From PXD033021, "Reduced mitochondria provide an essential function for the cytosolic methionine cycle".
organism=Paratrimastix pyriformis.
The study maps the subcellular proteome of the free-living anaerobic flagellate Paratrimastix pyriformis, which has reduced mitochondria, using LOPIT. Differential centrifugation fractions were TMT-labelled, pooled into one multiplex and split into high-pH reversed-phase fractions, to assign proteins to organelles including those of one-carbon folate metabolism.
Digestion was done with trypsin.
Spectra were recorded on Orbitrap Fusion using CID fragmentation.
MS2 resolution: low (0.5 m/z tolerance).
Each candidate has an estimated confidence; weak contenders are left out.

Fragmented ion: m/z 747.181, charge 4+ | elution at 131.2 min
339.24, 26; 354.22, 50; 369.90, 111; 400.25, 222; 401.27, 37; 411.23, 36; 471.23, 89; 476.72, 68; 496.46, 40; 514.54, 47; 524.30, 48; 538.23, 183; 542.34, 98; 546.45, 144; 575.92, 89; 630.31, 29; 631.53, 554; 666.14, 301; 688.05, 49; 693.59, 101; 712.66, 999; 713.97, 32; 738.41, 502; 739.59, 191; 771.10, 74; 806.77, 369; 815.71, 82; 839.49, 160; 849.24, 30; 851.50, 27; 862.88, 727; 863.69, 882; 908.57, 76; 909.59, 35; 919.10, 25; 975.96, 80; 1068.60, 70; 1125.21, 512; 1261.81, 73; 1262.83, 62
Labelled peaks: y4 at 400.25 | y5 +A at 471.23 | y6 +A at 542.34 | y8 +PV at 738.41 | y8 2+ at 369.90 | y9 +L at 851.50 | y10 +G at 908.57 | y13 +PQQ at 1261.81 | y13 2+ at 631.53 | y14 2+ +L at 688.05 | b9 2+ at 546.45 | b11 2+ +PA at 630.31 | b12 2+ +A at 666.14 | b15 2+ +PLA at 806.77 | b16 2+ +L at 862.88 | y6-H2O at 524.30 | y4 13C at 401.27 | y8 13C at 739.59 | y10 13C at 909.59 | y13 13C at 1262.83
Peptide call: [TMT6plex]-GPFLPHGGVPAAPLALPQQGLPVAAPAGR, probability 0.99
PTMs: a TMT 6/10/11-plex tag on the N-terminus | Calculated mass: 2984.6915 Da | Intensity explained: 51% | Cleavages seen: 11 of 28 | Source protein: Ribonucleases P/MRP protein subunit RPP25 (PAPYR_6540, A0ABQ8UJH5) | Species: Paratrimastix pyriformis | Observed mass: 2984.695 Da | Peptide ends: one end was not made by the enzyme